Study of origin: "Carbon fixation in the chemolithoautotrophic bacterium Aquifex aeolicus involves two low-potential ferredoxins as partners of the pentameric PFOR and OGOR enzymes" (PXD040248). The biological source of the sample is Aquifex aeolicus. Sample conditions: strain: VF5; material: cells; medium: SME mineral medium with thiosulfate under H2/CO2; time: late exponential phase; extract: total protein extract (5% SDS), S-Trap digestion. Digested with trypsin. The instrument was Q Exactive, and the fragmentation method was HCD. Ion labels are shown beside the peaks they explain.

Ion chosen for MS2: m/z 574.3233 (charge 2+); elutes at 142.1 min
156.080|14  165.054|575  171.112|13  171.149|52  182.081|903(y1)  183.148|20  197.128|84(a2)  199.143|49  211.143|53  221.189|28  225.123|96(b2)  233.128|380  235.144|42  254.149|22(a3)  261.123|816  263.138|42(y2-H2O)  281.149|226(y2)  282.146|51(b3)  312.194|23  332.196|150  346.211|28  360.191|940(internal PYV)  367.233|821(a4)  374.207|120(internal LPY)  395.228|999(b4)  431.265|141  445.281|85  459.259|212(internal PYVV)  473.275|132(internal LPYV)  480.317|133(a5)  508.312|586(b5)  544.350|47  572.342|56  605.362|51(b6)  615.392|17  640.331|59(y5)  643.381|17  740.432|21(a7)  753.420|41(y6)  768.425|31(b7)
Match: (pyro)-QLGLLPYVVY, probability 0.99
Molecular formula: C58H86N10O14
Theoretical neutral mass: 1146.6325 Da
Share of listed intensity explained: 68%
Bond coverage: 8 of 9
Species: Aquifex aeolicus